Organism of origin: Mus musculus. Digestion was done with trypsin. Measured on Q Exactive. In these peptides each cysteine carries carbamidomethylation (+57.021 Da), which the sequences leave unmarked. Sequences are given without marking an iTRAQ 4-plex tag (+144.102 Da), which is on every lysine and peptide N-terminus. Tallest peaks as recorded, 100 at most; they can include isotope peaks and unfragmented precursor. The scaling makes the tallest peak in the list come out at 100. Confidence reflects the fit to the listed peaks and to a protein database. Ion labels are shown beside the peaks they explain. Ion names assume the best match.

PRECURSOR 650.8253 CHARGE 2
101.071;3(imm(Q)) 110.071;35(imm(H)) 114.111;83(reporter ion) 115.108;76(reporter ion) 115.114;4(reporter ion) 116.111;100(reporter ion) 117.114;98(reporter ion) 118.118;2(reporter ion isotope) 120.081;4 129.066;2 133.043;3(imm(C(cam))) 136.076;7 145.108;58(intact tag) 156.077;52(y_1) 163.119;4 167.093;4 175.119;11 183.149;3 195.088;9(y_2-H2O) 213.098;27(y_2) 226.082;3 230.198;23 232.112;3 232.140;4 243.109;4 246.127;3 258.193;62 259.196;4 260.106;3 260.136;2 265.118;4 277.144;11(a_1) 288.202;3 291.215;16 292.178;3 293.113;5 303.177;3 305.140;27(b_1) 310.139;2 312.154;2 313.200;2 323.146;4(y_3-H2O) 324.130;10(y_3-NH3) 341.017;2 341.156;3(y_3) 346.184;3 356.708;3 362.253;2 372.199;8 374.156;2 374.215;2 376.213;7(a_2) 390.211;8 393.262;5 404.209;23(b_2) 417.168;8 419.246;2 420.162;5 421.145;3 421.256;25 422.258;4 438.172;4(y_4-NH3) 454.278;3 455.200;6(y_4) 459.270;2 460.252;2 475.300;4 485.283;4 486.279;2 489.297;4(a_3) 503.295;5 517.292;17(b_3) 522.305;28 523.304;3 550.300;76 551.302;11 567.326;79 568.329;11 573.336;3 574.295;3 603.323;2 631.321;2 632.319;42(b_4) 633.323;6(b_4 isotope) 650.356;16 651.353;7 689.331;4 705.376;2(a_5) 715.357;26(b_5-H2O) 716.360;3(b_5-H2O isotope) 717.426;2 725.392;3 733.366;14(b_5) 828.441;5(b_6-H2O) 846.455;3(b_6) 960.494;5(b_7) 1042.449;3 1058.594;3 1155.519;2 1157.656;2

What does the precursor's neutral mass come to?
The m/z less the proton mass (1.00728), all multiplied by 2, is 1299.636 Da.

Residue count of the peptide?
Peptide length = 10 residues.

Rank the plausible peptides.
- CVLDTINQGH | very strong

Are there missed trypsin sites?
None were missed.

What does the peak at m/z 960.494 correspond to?
What appears at m/z 960.494 is b_7, namely the first 7 residues (CVLDTIN), charge 1+.